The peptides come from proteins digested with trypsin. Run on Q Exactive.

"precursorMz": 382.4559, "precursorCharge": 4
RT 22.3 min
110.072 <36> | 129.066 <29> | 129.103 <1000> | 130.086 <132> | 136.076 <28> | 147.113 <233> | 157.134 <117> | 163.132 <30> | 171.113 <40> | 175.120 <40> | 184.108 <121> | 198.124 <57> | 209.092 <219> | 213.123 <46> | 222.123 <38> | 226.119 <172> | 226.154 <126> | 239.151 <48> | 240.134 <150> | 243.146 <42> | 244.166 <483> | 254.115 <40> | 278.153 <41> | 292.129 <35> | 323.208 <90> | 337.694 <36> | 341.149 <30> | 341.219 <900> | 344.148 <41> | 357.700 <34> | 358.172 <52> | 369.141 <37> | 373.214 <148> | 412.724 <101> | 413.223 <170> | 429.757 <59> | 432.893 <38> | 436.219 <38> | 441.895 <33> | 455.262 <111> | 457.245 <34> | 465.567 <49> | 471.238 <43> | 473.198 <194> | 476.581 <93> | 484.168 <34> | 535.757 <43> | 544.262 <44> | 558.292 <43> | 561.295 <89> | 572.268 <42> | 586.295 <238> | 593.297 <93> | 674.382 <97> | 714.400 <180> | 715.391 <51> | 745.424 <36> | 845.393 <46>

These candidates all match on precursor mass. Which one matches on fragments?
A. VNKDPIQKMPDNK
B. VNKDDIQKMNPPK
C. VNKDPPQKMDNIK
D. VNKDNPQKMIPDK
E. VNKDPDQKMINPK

VNKDDIQKMNPPK, option B. Ion types: b and y; matched: 4 for A, 12 for B, 4 for C, 4 for D and 5 for E.

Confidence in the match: 0.99
Labelled peaks:
ion	m/z
y(1)-H2O	129.103
y(1)-NH3	130.086
y(1)	147.113
y(3)^2+	171.113
y(2)-H2O	226.154
int NK	243.146
y(2)	244.166
y(3)-H2O	323.208
y(3)	341.219
int DDI	344.148
y(6)^2+	357.700
int NKD	358.172
y(7)-NH3^2+	413.223
y(4)	455.262
b(4)	457.245
int KMNP	471.238
int NKDD	473.198
y(12)^3+	476.581
b(5)	572.268
y(5)	586.295
y(10)^2+	593.297
y(6)	714.400